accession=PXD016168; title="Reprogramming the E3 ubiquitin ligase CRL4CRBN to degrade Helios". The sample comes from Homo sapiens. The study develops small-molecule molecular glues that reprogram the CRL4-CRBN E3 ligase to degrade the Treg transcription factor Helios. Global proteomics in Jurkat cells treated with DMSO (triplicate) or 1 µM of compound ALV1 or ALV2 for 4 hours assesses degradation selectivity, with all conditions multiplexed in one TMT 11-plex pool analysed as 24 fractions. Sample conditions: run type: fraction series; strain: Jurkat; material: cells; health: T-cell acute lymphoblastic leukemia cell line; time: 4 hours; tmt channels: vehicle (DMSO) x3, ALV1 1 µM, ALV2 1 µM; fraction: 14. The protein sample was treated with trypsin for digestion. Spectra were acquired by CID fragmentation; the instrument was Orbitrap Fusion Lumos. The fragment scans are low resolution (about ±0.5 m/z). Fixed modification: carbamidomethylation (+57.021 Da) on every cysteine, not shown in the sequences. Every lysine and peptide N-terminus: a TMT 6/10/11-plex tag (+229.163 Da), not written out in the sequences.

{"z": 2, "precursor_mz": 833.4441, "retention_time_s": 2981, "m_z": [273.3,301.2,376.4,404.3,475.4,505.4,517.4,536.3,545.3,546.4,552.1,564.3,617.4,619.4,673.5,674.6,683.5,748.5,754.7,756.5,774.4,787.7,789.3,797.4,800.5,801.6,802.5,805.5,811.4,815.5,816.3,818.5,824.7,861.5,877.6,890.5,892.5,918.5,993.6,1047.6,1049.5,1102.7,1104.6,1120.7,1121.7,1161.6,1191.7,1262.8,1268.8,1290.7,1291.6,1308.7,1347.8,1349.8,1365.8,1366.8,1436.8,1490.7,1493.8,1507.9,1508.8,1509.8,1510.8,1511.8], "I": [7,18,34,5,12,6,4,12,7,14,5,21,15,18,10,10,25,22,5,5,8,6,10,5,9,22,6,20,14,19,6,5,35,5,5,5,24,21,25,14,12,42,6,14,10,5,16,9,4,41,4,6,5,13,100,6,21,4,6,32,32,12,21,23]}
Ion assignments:
1365.8,y(10)
1290.7,b(10)
824.7,p-H2O(2+)
376.4,y(1)
683.5,y(10)(2+)
993.6,y(7)
892.5,y(6)
748.5,y(4)
918.5,b(7)
805.5,y(5)
301.2,b(1)
619.4,y(3)
1047.6,b(8)
674.6,y(10)-H2O(2+)
673.5,b(4)
1121.7,y(8)
774.4,b(5)
273.3,a(1)
545.3,b(3)
1366.8,y(10) isotope
1104.6,y(8)-NH3
505.4,y(2)
861.5,b(6)
756.5,b(5)-H2O
1161.6,b(9)
1347.8,y(10)-H2O
890.5,a(7)
1268.8,y(9)
1291.6,b(10) isotope
517.4,a(3)
Shortlist:
#1 APFQTSGENEK [0.99]
Mods: only the fixed ones | Mass error: -2.3 ppm | Share of listed intensity explained: 52% | Backbone bonds with an ion: 10 of 10 | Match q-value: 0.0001 | From protein: Protein phosphatase 1 regulatory subunit 15B (PPP1R15B, Q5SWA1) | Location: 573-583